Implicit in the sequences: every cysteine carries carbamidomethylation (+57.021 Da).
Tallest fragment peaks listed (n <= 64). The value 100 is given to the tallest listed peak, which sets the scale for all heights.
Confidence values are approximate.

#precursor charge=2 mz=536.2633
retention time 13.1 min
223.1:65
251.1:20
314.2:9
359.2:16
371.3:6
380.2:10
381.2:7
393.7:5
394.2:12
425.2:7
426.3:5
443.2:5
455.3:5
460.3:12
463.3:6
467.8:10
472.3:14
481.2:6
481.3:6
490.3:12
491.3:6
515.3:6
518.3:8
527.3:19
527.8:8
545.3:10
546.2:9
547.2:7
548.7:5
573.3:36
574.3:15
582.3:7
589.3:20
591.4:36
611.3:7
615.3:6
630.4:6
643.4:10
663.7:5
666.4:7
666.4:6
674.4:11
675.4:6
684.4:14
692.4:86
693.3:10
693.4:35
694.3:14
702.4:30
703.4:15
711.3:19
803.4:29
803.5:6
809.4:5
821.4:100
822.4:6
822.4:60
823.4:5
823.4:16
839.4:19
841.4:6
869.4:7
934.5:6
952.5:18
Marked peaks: y4 490.3, y5 +T 591.4, y6 +T 692.4, y7 +E 821.4, b2 +SY 251.1, b3 +E 380.2, b4 +T 481.3, b5 +T 582.3, b6 +E 711.3, b7 +K 839.4, b8 +I 952.5, y4-H2O 472.3, y6-H2O 674.4, y7-H2O 803.4, b4-H2O 463.3, b8-H2O 934.5, a2 223.1, p-H2O^2 527.3
First choice: SYETTEKIT (0.99)
Elemental formula: C46H74N10O19 | Monoisotopic mass: 1070.5132 Da | Mass error: -1.0 ppm | Share of listed intensity explained: 48% | From protein: Microtubule-associated protein 1B (MAP1B, P46821) | Residues: 2007-2015 | Observed mass: 1070.512 Da | Termini: one end was not made by the enzyme | Order not fixed by the main ion series: S1-Y2

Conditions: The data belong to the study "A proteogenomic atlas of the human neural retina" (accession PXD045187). This one is from Homo sapiens. Conditions of this sample: material: neural retina; clinical group: healthy (no visual impairment). Proteolytic enzyme: chymotrypsin. Mass spectrometer used: timsTOF Pro 2. Fragments were measured at unit resolution, so match them within 0.5 m/z.